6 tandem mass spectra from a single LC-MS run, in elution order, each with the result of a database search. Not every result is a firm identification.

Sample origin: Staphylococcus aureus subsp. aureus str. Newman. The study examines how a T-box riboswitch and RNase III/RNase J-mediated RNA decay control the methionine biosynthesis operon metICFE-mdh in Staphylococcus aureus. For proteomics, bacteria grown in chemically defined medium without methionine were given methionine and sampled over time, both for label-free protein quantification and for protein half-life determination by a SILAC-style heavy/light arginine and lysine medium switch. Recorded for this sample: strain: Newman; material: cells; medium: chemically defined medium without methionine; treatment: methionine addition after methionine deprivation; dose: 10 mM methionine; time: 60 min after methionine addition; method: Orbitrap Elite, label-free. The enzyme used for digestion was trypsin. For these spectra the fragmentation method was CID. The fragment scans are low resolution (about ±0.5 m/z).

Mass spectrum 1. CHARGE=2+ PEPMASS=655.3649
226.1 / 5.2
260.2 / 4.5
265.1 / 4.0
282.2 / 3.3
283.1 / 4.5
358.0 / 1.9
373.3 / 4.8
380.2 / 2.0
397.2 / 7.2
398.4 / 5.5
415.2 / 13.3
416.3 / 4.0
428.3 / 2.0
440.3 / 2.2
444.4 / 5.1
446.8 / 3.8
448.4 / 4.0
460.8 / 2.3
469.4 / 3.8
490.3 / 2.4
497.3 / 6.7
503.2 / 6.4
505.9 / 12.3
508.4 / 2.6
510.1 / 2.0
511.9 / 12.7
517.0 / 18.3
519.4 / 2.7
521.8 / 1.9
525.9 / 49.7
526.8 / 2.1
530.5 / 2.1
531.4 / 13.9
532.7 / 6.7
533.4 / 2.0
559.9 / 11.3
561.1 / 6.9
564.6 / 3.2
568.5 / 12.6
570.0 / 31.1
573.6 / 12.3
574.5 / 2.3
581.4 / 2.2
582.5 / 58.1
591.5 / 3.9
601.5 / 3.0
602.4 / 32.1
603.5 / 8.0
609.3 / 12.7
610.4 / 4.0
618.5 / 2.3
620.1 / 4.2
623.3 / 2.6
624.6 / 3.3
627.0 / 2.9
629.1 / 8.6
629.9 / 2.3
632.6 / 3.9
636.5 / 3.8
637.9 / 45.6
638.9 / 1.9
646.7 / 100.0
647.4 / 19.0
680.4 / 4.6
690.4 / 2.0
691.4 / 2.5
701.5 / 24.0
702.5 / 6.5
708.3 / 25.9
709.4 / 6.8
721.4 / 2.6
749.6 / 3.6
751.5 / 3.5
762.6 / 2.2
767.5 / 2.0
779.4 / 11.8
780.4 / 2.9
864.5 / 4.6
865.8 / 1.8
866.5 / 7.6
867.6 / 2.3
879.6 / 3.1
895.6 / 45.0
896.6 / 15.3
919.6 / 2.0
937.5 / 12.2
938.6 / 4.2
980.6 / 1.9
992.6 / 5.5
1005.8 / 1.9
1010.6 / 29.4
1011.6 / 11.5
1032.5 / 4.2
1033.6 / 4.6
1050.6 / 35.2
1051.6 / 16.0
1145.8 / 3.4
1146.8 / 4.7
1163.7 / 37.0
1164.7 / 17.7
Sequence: GNKDH[+57.0215]VASALIK
How sure: leaning, 75%
Other possibilities: none of these, doubtful, 25%
Ions assigned:
y2: 260.2
b3-H2O: 282.2
b3-NH3: 283.1
y3: 373.3
b4-H2O: 397.2
b4: 415.2
b4 isotope: 416.3
y4: 444.4
y9++: 505.9
b10++: 525.9
y5: 531.4
y10++: 570.0
a5: 581.4
b11++: 582.5
y6: 602.4
y6 isotope: 603.5
b5: 609.3
b5 isotope: 610.4
parent-H2O++: 646.7
a6: 680.4
b6-H2O: 690.4
b6-NH3: 691.4
y7: 701.5
y7 isotope: 702.5
b6: 708.3
b6 isotope: 709.4
a7: 751.5
b7: 779.4
b7 isotope: 780.4
b8: 866.5
b8 isotope: 867.6
y8: 895.6
y8 isotope: 896.6
b9: 937.5
b9 isotope: 938.6
y9-H2O: 992.6
y9: 1010.6
y9 isotope: 1011.6
b10-H2O: 1032.5
b10-NH3: 1033.6
b10: 1050.6
b10 isotope: 1051.6
b11: 1163.7
b11 isotope: 1164.7

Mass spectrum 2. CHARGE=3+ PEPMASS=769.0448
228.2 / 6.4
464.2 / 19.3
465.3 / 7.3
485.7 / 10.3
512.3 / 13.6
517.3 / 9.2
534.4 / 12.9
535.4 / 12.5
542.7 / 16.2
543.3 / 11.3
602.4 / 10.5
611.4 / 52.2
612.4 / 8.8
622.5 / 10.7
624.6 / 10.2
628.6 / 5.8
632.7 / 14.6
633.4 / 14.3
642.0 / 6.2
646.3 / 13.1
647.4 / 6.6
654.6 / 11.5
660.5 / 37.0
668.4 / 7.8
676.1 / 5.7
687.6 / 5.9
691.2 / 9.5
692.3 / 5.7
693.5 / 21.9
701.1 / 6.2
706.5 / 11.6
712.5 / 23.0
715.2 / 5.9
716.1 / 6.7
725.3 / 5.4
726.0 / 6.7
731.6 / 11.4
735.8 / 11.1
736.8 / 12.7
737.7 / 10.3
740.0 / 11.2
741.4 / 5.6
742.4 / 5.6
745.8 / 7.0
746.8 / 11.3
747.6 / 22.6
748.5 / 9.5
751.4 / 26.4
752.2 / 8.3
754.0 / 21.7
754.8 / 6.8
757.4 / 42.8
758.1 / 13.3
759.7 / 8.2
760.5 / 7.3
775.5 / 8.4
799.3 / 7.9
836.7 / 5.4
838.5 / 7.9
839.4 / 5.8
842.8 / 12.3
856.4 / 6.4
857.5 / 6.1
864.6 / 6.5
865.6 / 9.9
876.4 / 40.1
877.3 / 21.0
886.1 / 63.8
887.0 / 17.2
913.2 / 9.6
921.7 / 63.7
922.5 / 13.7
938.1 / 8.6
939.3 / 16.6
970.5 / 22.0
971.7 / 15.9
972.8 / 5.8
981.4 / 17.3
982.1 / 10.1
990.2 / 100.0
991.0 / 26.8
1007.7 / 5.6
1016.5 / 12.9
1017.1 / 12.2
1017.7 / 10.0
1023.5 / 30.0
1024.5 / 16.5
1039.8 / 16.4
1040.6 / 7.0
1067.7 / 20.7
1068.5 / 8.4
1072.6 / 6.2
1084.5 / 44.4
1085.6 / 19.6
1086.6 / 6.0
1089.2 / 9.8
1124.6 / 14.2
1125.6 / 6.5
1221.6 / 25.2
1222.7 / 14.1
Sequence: [+57.0215]-IGVHASSFNNPTFTEEQNKK
How sure: leaning, 70%
Other possibilities: none of these, doubtful, 30%
Ions assigned:
b2: 228.2
b4: 464.2
b4 isotope: 465.3
y8++: 512.3
y4: 517.3
b10++: 542.7
y10++: 611.4
b12++: 642.0
y5: 646.3
y5 isotope: 647.4
y17+++: 660.5
y11++: 668.4
b13-H2O++ or y19-H2O+++: 706.5
b13++: 715.2
y12++: 725.3
y13++: 799.3
b8: 856.4
y7: 876.4
y7 isotope: 877.3
y15++: 886.1
y16++: 921.7
b9: 970.5
b9 isotope: 971.7
y17++: 990.2
y8: 1023.5
y8 isotope: 1024.5
y18++: 1039.8
b10: 1084.5
b10 isotope: 1085.6
y9: 1124.6
y9 isotope: 1125.6
y10: 1221.6
y10 isotope: 1222.7

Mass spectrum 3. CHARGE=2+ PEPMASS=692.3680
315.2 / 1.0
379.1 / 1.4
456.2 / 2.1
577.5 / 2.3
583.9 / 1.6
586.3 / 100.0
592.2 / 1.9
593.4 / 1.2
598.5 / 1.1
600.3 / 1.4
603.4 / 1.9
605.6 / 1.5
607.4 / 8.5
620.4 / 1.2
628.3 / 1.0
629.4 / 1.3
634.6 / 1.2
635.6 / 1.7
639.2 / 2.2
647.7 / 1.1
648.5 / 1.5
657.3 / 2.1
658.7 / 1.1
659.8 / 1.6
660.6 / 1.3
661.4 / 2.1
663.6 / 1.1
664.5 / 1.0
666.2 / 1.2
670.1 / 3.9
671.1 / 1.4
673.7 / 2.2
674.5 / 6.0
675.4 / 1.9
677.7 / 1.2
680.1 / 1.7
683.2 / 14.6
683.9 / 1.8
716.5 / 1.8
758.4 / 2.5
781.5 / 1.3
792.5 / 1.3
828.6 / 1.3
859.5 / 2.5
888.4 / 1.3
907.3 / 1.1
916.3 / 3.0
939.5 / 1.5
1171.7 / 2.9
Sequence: no confident match

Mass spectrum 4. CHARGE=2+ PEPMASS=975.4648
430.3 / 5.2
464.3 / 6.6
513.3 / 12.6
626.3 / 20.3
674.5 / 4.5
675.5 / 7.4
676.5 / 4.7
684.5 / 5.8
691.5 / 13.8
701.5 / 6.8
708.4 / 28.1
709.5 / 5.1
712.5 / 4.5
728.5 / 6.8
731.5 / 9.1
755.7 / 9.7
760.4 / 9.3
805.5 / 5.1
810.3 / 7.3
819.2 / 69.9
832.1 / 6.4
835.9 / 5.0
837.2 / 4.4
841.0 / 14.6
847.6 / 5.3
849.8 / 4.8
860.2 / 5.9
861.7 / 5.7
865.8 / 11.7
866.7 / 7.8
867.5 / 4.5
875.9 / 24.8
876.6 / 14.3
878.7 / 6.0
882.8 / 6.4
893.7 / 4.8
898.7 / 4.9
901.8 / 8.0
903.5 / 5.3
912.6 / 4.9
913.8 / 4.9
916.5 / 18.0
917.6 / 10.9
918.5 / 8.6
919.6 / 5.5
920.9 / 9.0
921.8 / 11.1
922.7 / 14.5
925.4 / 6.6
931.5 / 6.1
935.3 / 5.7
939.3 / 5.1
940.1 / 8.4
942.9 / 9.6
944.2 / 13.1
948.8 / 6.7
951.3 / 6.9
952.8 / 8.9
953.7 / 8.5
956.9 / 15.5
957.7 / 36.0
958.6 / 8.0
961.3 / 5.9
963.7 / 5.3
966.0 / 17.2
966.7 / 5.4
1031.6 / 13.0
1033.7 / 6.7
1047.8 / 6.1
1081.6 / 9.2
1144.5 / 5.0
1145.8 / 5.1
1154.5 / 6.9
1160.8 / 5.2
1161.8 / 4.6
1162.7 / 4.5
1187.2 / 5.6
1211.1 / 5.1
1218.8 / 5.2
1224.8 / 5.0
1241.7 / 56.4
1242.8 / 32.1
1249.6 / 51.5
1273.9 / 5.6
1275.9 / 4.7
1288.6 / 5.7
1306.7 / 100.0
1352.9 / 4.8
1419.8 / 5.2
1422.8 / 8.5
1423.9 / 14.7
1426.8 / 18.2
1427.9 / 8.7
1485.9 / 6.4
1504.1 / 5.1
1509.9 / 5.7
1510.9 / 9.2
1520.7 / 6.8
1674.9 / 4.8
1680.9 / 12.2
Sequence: [+57.0215]-IVC[+57.0215]TIGPASESEEMIEK
How sure: leaning, 65%
Other possibilities: none of these, doubtful, 35%
Ions assigned:
b3: 430.3
b4-H2O: 513.3
b5-H2O: 626.3
b6: 701.5
y6-H2O: 760.4
y15++: 841.0
y9: 1081.6
b11-H2O: 1154.5
y11: 1249.6
y12-H2O: 1288.6
y12: 1306.7
y13: 1419.8
y14: 1520.7
b15: 1674.9
y15: 1680.9

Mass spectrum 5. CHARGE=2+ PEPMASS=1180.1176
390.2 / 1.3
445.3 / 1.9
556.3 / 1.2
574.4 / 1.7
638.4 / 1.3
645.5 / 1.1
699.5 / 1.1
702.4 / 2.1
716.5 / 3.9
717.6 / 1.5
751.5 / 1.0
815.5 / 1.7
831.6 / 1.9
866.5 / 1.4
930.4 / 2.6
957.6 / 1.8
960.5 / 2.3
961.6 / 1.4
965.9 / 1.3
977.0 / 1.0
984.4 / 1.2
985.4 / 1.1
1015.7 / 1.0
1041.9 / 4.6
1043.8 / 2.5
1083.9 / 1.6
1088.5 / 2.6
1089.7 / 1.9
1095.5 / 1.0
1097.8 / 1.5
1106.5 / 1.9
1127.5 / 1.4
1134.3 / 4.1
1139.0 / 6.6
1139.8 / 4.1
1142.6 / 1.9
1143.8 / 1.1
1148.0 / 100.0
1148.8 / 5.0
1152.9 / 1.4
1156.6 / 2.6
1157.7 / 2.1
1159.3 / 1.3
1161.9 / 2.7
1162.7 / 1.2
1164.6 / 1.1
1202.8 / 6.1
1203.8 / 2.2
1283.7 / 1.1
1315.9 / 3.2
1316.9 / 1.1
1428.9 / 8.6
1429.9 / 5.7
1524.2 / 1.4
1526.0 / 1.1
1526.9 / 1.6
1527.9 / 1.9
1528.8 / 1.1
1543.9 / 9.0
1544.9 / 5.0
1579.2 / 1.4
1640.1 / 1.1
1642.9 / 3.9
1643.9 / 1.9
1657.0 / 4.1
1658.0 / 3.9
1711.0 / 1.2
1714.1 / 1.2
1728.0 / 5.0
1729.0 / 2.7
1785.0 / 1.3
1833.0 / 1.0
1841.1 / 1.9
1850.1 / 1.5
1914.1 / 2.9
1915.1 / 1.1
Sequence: M[+15.9949]ELQLAIDLLNKEDAAELANK selected as M+1
How sure: confident, 99%
Other possibilities: nothing close
Modified residues: oxidation on M1 | Species: Staphylococcus aureus
Ions assigned:
b6: 702.4
y7: 716.5
y7 isotope: 717.6
y8: 831.6
y9: 960.5
y9 isotope: 961.6
y19++: 1041.9
b9: 1043.8
y11: 1202.8
y11 isotope: 1203.8
y12: 1315.9
y12 isotope: 1316.9
y13: 1428.9
y13 isotope: 1429.9
b13: 1527.9
b13 isotope: 1528.8
y14: 1543.9
y14 isotope: 1544.9
b14: 1642.9
b14 isotope: 1643.9
y15: 1657.0
y15 isotope: 1658.0
y16: 1728.0
y16 isotope: 1729.0
b17: 1914.1
b17 isotope: 1915.1

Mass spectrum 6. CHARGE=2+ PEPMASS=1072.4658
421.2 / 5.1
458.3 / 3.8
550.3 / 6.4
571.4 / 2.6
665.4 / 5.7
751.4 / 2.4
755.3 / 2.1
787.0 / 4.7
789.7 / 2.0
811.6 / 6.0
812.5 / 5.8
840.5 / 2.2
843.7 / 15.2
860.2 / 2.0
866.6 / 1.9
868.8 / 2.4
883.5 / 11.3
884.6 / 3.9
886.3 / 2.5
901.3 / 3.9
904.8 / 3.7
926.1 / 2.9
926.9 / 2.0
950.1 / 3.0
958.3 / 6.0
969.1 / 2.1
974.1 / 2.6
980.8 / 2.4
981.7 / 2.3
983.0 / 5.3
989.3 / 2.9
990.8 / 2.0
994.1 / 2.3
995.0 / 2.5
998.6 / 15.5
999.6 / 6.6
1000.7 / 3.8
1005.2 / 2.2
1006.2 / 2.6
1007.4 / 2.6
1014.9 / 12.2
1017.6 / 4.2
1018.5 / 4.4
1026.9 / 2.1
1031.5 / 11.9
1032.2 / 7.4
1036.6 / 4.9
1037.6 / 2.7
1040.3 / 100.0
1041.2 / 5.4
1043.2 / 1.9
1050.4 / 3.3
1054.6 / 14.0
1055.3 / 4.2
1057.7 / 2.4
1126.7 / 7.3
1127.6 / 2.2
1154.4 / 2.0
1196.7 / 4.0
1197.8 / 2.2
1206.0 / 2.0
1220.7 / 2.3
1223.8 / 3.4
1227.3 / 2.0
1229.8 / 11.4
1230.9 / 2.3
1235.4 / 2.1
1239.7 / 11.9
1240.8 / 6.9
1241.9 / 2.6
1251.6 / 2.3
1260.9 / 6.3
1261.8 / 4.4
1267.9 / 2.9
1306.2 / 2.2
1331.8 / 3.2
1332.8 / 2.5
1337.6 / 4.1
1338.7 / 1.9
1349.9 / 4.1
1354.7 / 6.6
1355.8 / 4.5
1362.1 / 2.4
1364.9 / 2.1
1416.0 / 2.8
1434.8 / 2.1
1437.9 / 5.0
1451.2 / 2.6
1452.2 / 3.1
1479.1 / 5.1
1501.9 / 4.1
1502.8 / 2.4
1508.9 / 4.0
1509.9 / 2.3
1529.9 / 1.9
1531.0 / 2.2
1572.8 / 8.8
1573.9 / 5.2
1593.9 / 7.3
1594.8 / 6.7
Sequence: DINDIAM[+15.9949]DLKDAFDENC[+57.0215]K selected as M+1
How sure: fairly confident, 90%
Other possibilities: nothing close
Modified residues: oxidation on M7 and carbamidomethylation on C17 | Species: Staphylococcus aureus
Ions assigned:
b4: 458.3
y4: 550.3
b5: 571.4
y5: 665.4
y6: 812.5
y14++: 843.7
y7: 883.5
y7 isotope: 884.6
y8: 998.6
y17++: 1014.9
b9: 1017.6
y9: 1126.7
y10: 1239.7
y10 isotope: 1240.8
b12: 1331.8
b12 isotope: 1332.8
y11: 1354.7
y11 isotope: 1355.8
y13: 1572.8
y13 isotope: 1573.9
b14: 1593.9
b14 isotope: 1594.8